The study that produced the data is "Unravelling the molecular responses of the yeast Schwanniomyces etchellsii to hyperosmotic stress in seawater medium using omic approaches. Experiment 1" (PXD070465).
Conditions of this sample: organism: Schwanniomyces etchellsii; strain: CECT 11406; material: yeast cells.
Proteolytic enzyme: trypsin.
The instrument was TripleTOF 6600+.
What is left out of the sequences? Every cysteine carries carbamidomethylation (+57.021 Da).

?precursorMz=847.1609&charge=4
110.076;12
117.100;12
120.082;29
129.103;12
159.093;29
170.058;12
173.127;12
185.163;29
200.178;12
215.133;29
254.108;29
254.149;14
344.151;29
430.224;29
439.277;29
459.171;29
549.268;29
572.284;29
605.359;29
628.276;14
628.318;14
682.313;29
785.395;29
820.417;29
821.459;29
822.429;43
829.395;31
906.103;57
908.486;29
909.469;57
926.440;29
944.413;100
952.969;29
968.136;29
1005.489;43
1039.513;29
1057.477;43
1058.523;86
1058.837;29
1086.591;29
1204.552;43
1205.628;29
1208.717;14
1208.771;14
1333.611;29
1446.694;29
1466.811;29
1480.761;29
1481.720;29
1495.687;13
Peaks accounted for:
  120.082 imm. F
  129.103 y1-18
  159.093 imm. W
  430.224 y4
  459.171 internal EDDV
  549.268 y5-18
  682.313 y6
  829.395 y7
  944.413 y8
  1005.489 y25(3+)
  1057.477 y9
  1204.552 y10
  1333.611 y11
  1446.694 y12
Call: VNGTLWDLERPLEDDVSLEFLDFDHPEGK
Confidence in the match: 0.90
PTMs: none; Backbone bonds with an ion: 9 of 28; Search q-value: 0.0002; Neutral mass: 3384.614 Da; Residues whose order the peaks leave open: V1-T4, L5-S17, D24-H25, P26-K29